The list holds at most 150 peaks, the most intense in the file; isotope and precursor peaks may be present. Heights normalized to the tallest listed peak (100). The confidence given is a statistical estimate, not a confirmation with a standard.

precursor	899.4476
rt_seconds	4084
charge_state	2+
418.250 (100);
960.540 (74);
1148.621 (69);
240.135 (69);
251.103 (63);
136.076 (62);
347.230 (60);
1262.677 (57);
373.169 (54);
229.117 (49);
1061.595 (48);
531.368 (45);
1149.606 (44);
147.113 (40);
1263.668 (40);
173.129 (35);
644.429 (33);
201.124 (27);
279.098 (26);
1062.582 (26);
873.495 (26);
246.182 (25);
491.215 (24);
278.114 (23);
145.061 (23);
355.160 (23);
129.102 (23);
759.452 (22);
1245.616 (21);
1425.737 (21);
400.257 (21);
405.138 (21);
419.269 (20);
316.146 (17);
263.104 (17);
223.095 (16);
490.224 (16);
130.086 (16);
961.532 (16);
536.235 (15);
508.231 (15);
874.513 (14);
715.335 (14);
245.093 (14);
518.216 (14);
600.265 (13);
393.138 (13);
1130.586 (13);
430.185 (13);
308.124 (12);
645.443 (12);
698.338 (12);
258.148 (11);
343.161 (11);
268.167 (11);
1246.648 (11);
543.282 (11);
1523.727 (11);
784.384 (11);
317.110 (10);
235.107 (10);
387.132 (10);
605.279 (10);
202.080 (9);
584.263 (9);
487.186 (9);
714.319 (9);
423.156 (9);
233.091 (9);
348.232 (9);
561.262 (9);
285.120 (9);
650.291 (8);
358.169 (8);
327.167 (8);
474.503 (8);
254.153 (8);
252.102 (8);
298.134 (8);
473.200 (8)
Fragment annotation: y1 +K (147.113) | y2 +V (246.182) | y3 +T (347.230) | y6 +LLA (644.429) | y7 +D (759.452) | y8 +N (873.495) | y9 +S (960.540) | y10 +T (1061.595) | y11 +S (1148.621) | y12 +N (1262.677) | y13 +Y (1425.737) | b2 +GS (145.061) | b3 +L (258.148) | b4 +D (373.169) | b5 +Y (536.235) | b6 +N (650.291) | y1-H2O (129.102) | y1-NH3 (130.086) | y4-H2O (400.257) | y11-H2O (1130.586) | y12-NH3 (1245.616) | y14-NH3 (1523.727) | b3-H2O (240.135) | b4-H2O (355.160) | b5-H2O (518.216) | int. SL-CO (173.129) | int. SL (201.124) | int. LD (229.117) | int. DY-CO (251.103) | int. YN (278.114) | int. DY (279.098) | int. SND (317.110) | int. NDL (343.161) | Imm-Y (136.076) | y3 isotope (348.232)
Proposed sequence: GSLDYNSTSNDLLATVK
How sure: 99%
Mods: none
Monoisotopic mass: 1796.8792 Da
Precursor error: +0.8 ppm
Observed mass: 1796.881 Da
Order not shown by the fragments: G1-S2, L12-A14

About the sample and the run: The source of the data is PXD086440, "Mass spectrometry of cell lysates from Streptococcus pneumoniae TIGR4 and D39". The study covers Streptococcus pneumoniae TIGR4 and Streptococcus pneumoniae D39. The sample: strain: TIGR4; genotype: wild type; material: cell lysate; extract: size-exclusion fractions 4-5, >10 kDa, SDS-PAGE band. The proteins had been digested by trypsin. Measurements were performed with Q Exactive HF as the instrument.